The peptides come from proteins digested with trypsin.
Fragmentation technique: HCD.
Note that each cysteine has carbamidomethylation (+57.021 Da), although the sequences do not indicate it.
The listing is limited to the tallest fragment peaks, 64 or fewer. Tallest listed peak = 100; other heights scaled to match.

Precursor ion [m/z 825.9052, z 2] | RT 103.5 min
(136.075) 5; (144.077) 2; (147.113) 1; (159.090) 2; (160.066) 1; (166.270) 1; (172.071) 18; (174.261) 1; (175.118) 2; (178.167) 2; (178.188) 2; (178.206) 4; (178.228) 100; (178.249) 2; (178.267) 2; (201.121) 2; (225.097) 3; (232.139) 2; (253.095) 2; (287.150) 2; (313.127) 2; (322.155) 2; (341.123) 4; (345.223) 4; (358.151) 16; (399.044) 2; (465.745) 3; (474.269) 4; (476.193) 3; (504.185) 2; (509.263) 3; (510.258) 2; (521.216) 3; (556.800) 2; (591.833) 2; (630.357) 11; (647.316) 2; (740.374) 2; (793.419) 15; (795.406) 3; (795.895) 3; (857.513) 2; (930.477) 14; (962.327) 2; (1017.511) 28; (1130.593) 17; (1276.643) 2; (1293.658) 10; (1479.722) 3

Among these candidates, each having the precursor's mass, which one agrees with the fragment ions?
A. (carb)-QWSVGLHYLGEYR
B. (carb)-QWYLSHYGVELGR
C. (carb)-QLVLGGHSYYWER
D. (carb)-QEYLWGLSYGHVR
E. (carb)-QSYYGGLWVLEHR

Best fit: B
Matched fragment ions of the b and y series: 6 for A, 17 for B, 4 for C, 4 for D and 4 for E.

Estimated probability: 0.85
Explained peaks: 136.075 -> Imm-Y, 144.077 -> a1, 159.090 -> Imm-W, 172.071 -> b1, 175.118 -> y1, 201.121 -> int LS, 225.097 -> int SH, 232.139 -> y2, 341.123 -> b2-NH3, 345.223 -> y3, 358.151 -> b2, 465.745 -> y8 2+, 474.269 -> y4, 504.185 -> b3-NH3, 509.263 -> y9 2+, 521.216 -> b3, 556.800 -> y10-H2O 2+, 630.357 -> y6, 740.374 -> y12 2+, 793.419 -> y7, 930.477 -> y8, 1017.511 -> y9, 1130.593 -> y10, 1276.643 -> y11-NH3, 1293.658 -> y11, 1479.722 -> y12